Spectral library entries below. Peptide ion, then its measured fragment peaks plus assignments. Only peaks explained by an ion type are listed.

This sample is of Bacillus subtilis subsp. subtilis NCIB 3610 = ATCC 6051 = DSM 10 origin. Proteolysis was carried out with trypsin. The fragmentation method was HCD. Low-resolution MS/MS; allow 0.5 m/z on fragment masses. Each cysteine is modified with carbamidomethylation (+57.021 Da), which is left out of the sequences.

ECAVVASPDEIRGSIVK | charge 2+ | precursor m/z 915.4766
mz=229.13 int=8 [y2-NH3]
mz=246.22 int=15 [y2]
mz=290.08 int=42 [b2]
mz=343.07 int=100 [b3-H2O]
mz=359.22 int=25 [y3]
mz=361.12 int=97 [b3]
mz=362.09 int=27 [b3 isotope]
mz=432.17 int=14 [a4]
mz=442.13 int=40 [b4-H2O]
mz=443.02 int=13 [b4-H2O isotope]
mz=460.07 int=47 [b4]
mz=531.19 int=16 [a5]
mz=557.42 int=14 [y10++]
mz=559.20 int=11 [b5]
mz=772.47 int=9 [y7]
mz=1113.53 int=29 [y10]
Assignment confidence: firm

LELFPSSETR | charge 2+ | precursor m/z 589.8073
mz=215.15 int=39 [a2]
mz=243.11 int=80 [b2]
mz=276.19 int=14 [y2]
mz=338.68 int=15 [y6++]
mz=356.21 int=31 [b3]
mz=357.38 int=7 [b3 isotope]
mz=474.12 int=5 [y4-H2O]
mz=475.23 int=12 [a4]
mz=492.08 int=5 [y4]
mz=562.12 int=6 [y5-NH3]
mz=572.26 int=17 [a5]
mz=579.19 int=10 [y5]
mz=658.27 int=6 [y6-H2O]
mz=676.26 int=100 [y6]
mz=677.29 int=21 [y6 isotope]
mz=823.29 int=29 [y7]
mz=936.37 int=27 [y8]
mz=937.49 int=9 [y8 isotope]
Assignment confidence: firm